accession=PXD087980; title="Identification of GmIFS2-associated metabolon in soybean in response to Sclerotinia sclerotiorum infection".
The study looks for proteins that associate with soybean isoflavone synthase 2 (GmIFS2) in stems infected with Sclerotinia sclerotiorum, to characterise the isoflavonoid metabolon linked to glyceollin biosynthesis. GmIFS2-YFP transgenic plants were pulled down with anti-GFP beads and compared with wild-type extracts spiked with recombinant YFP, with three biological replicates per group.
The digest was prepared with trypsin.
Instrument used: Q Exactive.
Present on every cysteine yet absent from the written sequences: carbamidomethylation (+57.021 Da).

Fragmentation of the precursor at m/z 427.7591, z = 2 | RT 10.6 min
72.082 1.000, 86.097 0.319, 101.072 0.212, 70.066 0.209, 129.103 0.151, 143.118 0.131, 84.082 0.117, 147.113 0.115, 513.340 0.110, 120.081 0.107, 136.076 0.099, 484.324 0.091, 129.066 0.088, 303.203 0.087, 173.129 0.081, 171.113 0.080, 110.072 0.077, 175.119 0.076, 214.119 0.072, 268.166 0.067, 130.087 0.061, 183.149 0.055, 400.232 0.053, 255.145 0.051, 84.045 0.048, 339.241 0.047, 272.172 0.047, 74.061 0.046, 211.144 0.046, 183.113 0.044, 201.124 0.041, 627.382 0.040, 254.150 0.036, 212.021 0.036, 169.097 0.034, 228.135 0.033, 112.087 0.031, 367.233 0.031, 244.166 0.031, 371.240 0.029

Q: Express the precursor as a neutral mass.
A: (m/z − 1.00728) × 2 = 853.504 Da.

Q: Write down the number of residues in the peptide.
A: 9 residues.

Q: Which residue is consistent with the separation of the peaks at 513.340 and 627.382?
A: Gap: 114.042 | Match: asparagine (N) | Residue mass: 114.043

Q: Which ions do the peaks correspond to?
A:
  147.113 y1 +K
  303.203 y3 +GV
  513.340 y5 +PL
  627.382 y6 +N
  129.066 b2 +GA
  228.135 b3 +V
  129.103 y1-H2O
  130.087 y1-NH3
  101.072 a2
  143.118 internal AV-CO
  171.113 internal AV
  183.149 internal PL-CO
  211.144 internal PL
  214.119 internal VN
  268.166 internal PLG
  367.233 internal PLGV
  70.066 P immonium
  72.082 V immonium
  84.082 K-NH3 immonium
  86.097 L/I immonium

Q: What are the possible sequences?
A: GAVNPLGVK - 0.99